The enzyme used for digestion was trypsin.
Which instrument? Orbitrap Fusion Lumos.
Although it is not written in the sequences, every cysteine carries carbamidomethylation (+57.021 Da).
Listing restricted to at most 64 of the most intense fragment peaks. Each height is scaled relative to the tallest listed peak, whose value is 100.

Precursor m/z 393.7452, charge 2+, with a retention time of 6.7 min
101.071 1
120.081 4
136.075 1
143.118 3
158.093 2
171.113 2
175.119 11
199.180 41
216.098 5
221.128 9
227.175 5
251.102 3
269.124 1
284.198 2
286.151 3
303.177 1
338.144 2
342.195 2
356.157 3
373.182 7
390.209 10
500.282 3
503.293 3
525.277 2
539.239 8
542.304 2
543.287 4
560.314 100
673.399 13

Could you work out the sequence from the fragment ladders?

The uncharged mass of the precursor at m/z 393.7452 (2+) is 785.476 Da.

Starting from water plus a proton (19.018), the y series reads from the C-terminus:
y1 175.119: +156.101 = R
y2 303.177: +128.058 = Q
y3 390.209: +87.032 = S
y4 503.293: +113.084 = L/I
y5 560.314: +57.021 = G
y6 673.399: +113.085 = L/I
Between the last y ion and the whole peptide (MH+): 113.08 = L/I

b series from the N-terminal end, starting value H+ (1.007):
b2 227.175: +226.168 = maybe L/I + L/I
b3 284.198: +57.023 = G

Assigned peptide LIGISQR, theoretical mass 785.476 Da. The masses do not tell L from I, so that choice is not read from the ladders.

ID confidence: 99%
Peak identities: y5 (560.314); a2 (199.180); y6 (673.399); y1 (175.119); y3 (390.209); y3-NH3 (373.182); b2 (227.175); internal-SQ (216.098); y5-NH3 (543.287); y2-NH3 (286.151); internal-IG-CO (143.118); y4 (503.293); b3 (284.198); internal-IG (171.113); y5-H2O (542.304); y1-NH3 (158.093); y2 (303.177); Q immonium (101.071)